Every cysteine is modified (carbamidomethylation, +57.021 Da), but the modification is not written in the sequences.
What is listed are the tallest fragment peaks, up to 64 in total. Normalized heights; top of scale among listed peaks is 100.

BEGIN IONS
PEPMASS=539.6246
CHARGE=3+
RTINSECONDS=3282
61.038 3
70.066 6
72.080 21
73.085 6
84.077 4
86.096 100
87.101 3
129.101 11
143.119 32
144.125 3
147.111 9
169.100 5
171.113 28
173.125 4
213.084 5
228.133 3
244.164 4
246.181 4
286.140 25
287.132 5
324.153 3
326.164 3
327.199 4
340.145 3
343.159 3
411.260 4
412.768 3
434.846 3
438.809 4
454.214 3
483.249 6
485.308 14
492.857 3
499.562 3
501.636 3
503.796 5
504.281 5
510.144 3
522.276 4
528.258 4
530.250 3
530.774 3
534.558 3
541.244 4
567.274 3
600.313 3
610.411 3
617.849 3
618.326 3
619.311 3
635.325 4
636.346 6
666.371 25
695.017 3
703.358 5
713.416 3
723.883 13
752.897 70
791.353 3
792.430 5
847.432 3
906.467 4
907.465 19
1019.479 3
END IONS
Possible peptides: {"IGDPVEHGVIDPAAVK": "confident, 98%"}
PTMs: none; Theoretical neutral mass: 1615.8570 Da; Precursor error: -3.1 ppm; Cleavages seen: 7 of 15; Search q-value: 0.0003; Order not shown by the fragments: I1-G2, V5-V9, I10-D11, P12-A14
Fragment assignments: 147.111 is y1; 246.181 is y2; 485.308 is y5; 713.416 is y7; 617.849 is y12^2; 666.371 is y13^2; 723.883 is y14^2; 171.113 is b2; 286.140 is b3; 129.101 is y1-H2O; 143.119 is a2; 70.066 is immonium P; 72.080 is immonium V; 86.096 is immonium L/I; 87.101 is immonium L/I 13C

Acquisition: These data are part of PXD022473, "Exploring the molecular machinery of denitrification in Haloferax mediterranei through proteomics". The sample derives from Haloferax mediterranei ATCC 33500. Conditions of this sample: strain: R-4 (ATCC 33500); material: membrane fraction (detergent micelles); genotype: wild type; treatment: anaerobic with 50 mM nitrate (denitrifying); time: 6 days anaerobic incubation; medium: 20% salt water with 0.5% yeast extract; extract: Triton X-100 solubilised membrane proteins; method: reversed-phase peptide LC, positive ESI QTOF, Auto MS/MS. The protease here was trypsin. The technique used to fragment the peptides was CID.